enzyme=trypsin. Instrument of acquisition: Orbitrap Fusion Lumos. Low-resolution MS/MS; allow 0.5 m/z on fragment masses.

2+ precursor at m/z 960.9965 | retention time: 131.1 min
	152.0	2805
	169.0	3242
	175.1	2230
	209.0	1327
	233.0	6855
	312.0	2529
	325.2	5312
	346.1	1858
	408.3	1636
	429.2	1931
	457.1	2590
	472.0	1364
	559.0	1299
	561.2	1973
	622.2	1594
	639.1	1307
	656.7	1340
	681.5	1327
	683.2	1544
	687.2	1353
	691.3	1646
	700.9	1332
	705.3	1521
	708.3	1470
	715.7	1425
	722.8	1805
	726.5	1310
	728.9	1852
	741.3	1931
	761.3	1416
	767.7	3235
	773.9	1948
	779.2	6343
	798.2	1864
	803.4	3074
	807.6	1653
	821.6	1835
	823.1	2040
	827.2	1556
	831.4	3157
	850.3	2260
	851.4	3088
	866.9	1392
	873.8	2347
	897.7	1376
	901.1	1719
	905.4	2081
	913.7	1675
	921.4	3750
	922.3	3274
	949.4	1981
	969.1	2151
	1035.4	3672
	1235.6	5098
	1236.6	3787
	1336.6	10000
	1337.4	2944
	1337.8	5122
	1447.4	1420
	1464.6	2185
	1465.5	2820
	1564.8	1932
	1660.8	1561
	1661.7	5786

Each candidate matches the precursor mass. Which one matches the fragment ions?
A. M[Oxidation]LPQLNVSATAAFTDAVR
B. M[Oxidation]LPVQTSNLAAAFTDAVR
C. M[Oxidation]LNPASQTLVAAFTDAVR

B, namely M[Oxidation]LPVQTSNLAAAFTDAVR. Per candidate, the matched b and y ions number 7 for A, 13 for B and 10 for C.

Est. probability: 0.99
Ion assignments:
ion	m/z
y1	175.1
y5	561.2
y6	708.3
y7	779.2
y8	850.3
y9	921.4
y12	1235.6
y13	1336.6
y14	1464.6
y16	1660.8
y16++	831.4
b4	457.1
y6-NH3	691.3
y7-H2O	761.3
a2	233.0
a4	429.2
y12 isotope	1236.6
y13 isotope	1337.4